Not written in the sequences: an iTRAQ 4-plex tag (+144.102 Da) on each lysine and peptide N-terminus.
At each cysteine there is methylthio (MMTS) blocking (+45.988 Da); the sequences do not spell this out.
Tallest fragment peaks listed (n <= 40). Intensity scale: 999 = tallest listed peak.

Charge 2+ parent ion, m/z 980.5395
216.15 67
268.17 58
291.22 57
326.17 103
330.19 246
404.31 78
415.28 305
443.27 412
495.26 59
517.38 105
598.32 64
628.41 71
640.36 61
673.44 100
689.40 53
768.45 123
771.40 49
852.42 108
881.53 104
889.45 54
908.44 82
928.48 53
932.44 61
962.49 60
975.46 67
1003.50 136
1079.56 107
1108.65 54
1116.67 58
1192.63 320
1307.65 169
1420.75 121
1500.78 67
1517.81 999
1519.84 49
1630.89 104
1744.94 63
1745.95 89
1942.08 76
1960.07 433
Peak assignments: 852.42 [y(7)+], 1079.56 [y(9)+ +VQ], 1192.63 [y(10)+ +L], 1307.65 [y(11)+ +D], 1420.75 [y(12)+ +L], 1517.81 [y(13)+ +P], 1630.89 [y(14)+ +L], 1744.94 [y(15)+ +N], 216.15 [b(1)+ +A], 330.19 [b(2)+ +N], 443.27 [b(3)+ +L], 768.45 [b(6)+ +PLD], 881.53 [b(7)+ +L], 1108.65 [b(9)+ +VQ], 962.49 [y(8)-H2O+], 1500.78 [y(13)-NH3+], 415.28 [a(3)+], 1960.07 [parent+], 1745.95 [y(15)+ 13C]
Proposed sequence: ANLPLDLVQYVNTAER (0.99)
Chemical formula: C84[13C]3H142N23[15N]O27
Calculated monoisotopic mass: 1959.0547 Da
Error: +5.0 ppm
Share of listed intensity explained: 73%
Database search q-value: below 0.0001
Organism: Acidithiobacillus ferrooxidans
Residues the ladder does not order: V8-Q9, Y10-R16

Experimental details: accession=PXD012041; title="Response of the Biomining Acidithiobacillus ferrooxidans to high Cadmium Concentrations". The sample originates from Acidithiobacillus ferrooxidans ATCC 53993. The study asks how the biomining acidophile Acidithiobacillus ferrooxidans ATCC 53993 copes with high cadmium concentrations. Cells grown without cadmium, cells adapted to 100 mM CdSO4 and cells given a 60 min shock in 75 mM CdSO4 were compared by iTRAQ 4-plex quantitative proteomics. The three labelled samples were pooled into one mix, which was injected three times as technical replicates. Conditions of this sample: strain: ATCC 53993; material: cells; itraq mix: control (114), adapted to 100 mM CdSO4 (115), 60 min shock in 75 mM CdSO4 (116). The proteins underwent trypsin digestion. Measurements were performed with TripleTOF 5600 as the instrument.